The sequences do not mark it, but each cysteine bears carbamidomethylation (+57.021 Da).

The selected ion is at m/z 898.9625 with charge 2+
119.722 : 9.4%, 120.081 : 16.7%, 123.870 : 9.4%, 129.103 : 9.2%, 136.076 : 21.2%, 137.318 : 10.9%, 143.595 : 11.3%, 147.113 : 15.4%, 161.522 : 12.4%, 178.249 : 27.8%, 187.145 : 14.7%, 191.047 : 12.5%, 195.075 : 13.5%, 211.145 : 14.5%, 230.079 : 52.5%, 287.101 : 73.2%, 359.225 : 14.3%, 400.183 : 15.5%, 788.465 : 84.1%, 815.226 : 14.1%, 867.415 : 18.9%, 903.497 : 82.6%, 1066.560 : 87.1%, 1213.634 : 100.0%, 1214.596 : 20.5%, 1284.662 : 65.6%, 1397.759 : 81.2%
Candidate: NDGILAFYN(+0.98)GVSASVLR (confidence 0.99)
Modified residues: deamidation on N9
Chemical formula: C80H125N21O26
Precursor error: -0.0 ppm
Intensity explained: 75%
Bonds covered: 8 of 16
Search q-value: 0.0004
Source protein: Mitochondrial dicarboxylate carrier (slc-25a10, G5EE96)
Annotation: 120.08 = imm(F) | 136.08 = imm(Y) | 230.08 = b(2) | 287.10 = b(3) | 400.18 = b(4) | 788.47 = y(8) | 903.50 = y(9) | 1066.56 = y(10) | 1213.63 = y(11) | 1284.66 = y(12) | 1397.76 = y(13)

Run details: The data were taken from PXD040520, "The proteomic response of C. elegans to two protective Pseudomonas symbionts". The sample was sourced from Caenorhabditis elegans. Conditions of this sample: material: whole body; genotype: wild type; treatment: Pseudomonas lurida MYb11; time: 12 h post L4 (young adult); medium: peptone-free medium plates. Digestion: trypsin. Fragmentation was carried out by HCD, with Orbitrap Fusion Lumos as the instrument.